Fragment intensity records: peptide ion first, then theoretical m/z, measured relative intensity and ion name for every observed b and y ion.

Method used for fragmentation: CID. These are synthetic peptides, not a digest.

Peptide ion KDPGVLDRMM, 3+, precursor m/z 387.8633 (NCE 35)
150.058 6 y1
171.095 11 b3^2
219.104 1 y3^2
244.129 1 b2
249.140 6 b5^2
276.617 7 y4^2
281.099 2 y2
305.682 37 b6^2
333.159 100 y5^2
341.182 4 b3
363.195 4 b7^2
382.693 1 y6^2
398.203 20 b4
411.204 1 y7^2
437.200 5 y3
441.246 8 b8^2
459.730 1 y8^2
497.272 92 b5
506.766 34 b9^2
517.244 2 y9^2
552.227 65 y4
610.356 3 b6
665.311 18 y5
764.379 1 y6
821.401 1 y7
881.484 1 b8

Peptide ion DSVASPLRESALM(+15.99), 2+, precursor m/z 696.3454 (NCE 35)
203.066 1 b2
279.137 21 y2
302.135 9 b3
350.174 8 y3
373.172 11 b4
418.221 1 y7^2
437.206 4 y4
460.204 14 b5
466.747 8 y8^2
478.246 1 b9^2
510.263 6 y9^2
545.782 14 y10^2
557.257 5 b6
557.280 5 b11^2
566.249 6 y5
595.316 9 y11^2
613.822 13 b12^2
638.832 8 y12^2
670.341 7 b7
722.350 13 y6
826.442 10 b8
835.434 4 y7
932.487 100 y8
955.484 9 b9
1019.519 55 y9
1042.516 22 b10
1090.556 22 y10
1113.553 47 b11
1189.625 1 y11
1226.638 79 b12

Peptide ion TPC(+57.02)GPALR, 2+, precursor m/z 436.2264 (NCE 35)
175.119 4 y1
199.108 8 b2
228.650 5 y4^2
257.161 1 y5^2
288.203 2 y2
337.176 61 y6^2
359.138 5 b3
359.240 5 y3
385.703 100 y7^2
416.160 5 b4
456.293 23 y4
513.213 41 b5
513.314 41 y5
584.250 1 b6
673.345 38 y6
697.334 2 b7
770.398 2 y7

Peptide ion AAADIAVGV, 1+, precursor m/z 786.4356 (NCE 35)
274.176 1 y3
329.146 3 b4
345.213 1 y4
442.230 9 b5
458.297 1 y5
513.267 27 b6
573.324 1 y6
612.335 100 b7
644.361 1 y7
669.357 28 b8
715.398 1 y8

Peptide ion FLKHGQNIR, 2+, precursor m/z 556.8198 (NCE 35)
175.119 2 y1
261.160 4 b2
288.203 1 y2
292.171 1 b5^2
294.167 1 y5^2
356.200 1 b6^2
362.696 28 y6^2
389.255 7 b3
402.246 3 y3
413.222 1 b7^2
426.744 39 y7^2
469.764 1 b8^2
483.286 10 y8^2
526.314 8 b4
530.305 8 y4
583.335 3 b5
587.326 45 y5
711.394 2 b6
724.385 100 y6
825.437 1 b7
852.480 11 y7
938.521 4 b8
965.564 1 y8

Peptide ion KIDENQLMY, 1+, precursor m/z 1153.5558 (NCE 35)
357.213 2 b3
426.206 1 y3
486.256 5 b4
554.264 2 y4
600.299 27 b5
668.307 3 y5
728.357 15 b6
797.350 2 y6
841.441 46 b7
912.377 1 y7
972.482 100 b8
1025.461 1 y8

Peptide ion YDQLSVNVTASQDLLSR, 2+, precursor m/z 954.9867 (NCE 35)
279.098 1 b2
375.235 7 y3
407.156 10 b3
445.241 1 y8^2
488.319 8 y4
520.240 7 b4
545.299 1 y10^2
602.320 2 y11^2
603.346 15 y5
607.272 7 b5
651.854 1 y12^2
695.370 4 y13^2
706.341 13 b6
731.405 15 y6
751.912 8 y14^2
815.942 12 y15^2
818.437 54 y7
820.384 13 b7
873.455 5 y16^2
889.474 45 y8
919.452 37 b8
990.521 100 y9
1020.500 10 b9
1089.590 25 y10
1091.537 13 b10
1178.569 7 b11
1203.633 87 y11
1302.701 27 y12
1306.627 5 b12
1389.733 41 y13
1421.654 5 b13
1502.817 11 y14
1534.738 7 b14
1630.876 4 y15
1647.822 10 b15
1734.854 3 b16
1745.903 1 y16

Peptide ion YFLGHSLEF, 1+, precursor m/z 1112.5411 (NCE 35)
311.139 1 b2
408.213 1 y3
424.223 1 b3
481.245 1 b4
495.245 1 y4
618.303 27 b5
632.304 10 y5
689.325 14 y6
705.336 27 b6
802.409 18 y7
818.420 38 b7
947.462 100 b8
949.478 2 y8

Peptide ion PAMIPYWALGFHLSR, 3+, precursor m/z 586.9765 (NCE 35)
169.097 2 b2
175.119 1 y1
256.651 1 y4^2
262.151 1 y2
300.138 11 b3
330.185 1 y5^2
358.696 2 y6^2
375.235 2 y3
413.222 11 b4
415.238 4 y7^2
450.756 2 y8^2
510.274 1 b5
512.294 4 y4
543.796 2 y9^2
625.327 2 y10^2
659.362 4 y5
673.854 100 y11^2
692.847 2 b12^2
716.384 15 y6
730.396 19 y12^2
749.389 2 b13^2
792.905 1 b14^2
795.916 40 y13^2
829.468 4 y7
831.435 16 y14^2
859.417 2 b7
900.505 3 y8
930.454 5 b8
1043.538 1 b9
1086.584 2 y9
1100.560 1 b10
1247.628 1 b11
1249.648 1 y10
1346.700 1 y11